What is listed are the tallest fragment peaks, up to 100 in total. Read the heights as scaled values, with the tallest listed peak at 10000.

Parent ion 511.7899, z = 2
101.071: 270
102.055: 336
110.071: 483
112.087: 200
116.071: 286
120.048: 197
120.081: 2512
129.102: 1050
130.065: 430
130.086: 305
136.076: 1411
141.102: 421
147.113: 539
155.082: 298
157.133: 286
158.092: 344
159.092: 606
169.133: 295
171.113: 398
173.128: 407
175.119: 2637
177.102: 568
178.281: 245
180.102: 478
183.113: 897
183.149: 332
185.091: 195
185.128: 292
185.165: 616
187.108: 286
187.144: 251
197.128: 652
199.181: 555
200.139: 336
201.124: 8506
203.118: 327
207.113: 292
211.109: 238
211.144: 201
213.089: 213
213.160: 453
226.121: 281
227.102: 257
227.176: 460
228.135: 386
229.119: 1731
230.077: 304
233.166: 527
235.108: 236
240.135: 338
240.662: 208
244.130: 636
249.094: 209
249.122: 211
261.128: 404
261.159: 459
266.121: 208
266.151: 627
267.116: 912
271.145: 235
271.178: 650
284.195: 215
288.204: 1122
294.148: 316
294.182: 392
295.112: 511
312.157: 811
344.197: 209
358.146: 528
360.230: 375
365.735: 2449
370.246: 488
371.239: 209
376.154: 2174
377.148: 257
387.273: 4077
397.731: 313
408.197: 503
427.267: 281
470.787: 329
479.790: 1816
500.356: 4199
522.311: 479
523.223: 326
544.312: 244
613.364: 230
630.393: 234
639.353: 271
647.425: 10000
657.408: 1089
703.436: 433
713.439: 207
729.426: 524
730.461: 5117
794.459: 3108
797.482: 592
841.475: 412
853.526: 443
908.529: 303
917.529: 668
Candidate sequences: {"N(deam)LM(ox)FLVLR": "50%", "N(deam)LM(ox)FIVLR": "50%"}
What each peak is (top candidate): imm R-NH3 112.09, imm F 120.08, y1-NH3+ 158.09, y1+ 175.12, internal-LV-CO 185.17, a2+ 201.12, b2-H2O+ 211.11, internal-LV 213.16, b2+ 229.12, internal-FL-CO 233.17, internal-LM(ox) 261.13, internal-FL 261.16, internal-M(ox)F-CO 267.12, y2-NH3+ 271.18, y2+ 288.20, internal-M(ox)F 295.11, b3-CH4SO+ 312.16, b3-H2O+ 358.15, internal-FLV 360.23, y6-CH4SO++ 365.74, y3-NH3+ 370.25, b3+ 376.15, y3+ 387.27, y6++ 397.73, internal-LM(ox)F 408.20, precursor-CH4SO++ 479.79, y4+ 500.36, b4+ 523.22, y5-NH3+ 630.39, y5+ 647.43, y6-CH4SO+ 730.46, y6+ 794.46

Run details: Enzyme used for proteolysis: trypsin. Data were collected on Orbitrap Fusion Lumos.